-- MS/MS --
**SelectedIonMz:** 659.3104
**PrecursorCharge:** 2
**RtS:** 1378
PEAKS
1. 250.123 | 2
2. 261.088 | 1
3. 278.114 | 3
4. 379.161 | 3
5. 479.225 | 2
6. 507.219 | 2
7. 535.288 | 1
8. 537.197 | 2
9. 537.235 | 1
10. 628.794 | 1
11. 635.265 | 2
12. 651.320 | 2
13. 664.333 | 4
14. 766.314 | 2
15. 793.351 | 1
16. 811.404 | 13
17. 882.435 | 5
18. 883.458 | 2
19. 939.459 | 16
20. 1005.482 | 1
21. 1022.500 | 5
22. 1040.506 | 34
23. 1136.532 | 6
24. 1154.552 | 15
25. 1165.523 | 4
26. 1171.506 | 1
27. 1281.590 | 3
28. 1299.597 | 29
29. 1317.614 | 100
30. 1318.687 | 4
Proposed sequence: YNTGAFEEMKK - 99%
Molecular formula: C58H88N14O19S
Cleavages seen: 8 of 10
Precursor neutral mass: 1316.606 Da
Residues the ladder does not order: E8-K10
Ion assignments:
y4	535.288
y5	664.333
y6	811.404
y7	882.435
y8	939.459
y9	1040.506
y10	1154.552
b2	278.114
b3	379.161
b5	507.219
b10	1171.506
y9-H2O	1022.500
y10-H2O	1136.532
b2-NH3	261.088
a5	479.225
precursor	1317.614
int(FEEM)	537.197

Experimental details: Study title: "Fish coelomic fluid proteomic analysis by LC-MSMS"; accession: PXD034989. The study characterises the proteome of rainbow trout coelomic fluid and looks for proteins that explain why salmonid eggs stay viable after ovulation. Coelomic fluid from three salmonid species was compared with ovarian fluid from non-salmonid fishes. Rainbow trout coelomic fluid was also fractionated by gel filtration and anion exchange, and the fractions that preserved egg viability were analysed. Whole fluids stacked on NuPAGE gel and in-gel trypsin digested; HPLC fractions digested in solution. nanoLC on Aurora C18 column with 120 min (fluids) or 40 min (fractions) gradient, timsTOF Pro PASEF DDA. Recorded for this sample: organism: Oncorhynchus mykiss. Digest: trypsin. Data acquired on timsTOF Pro.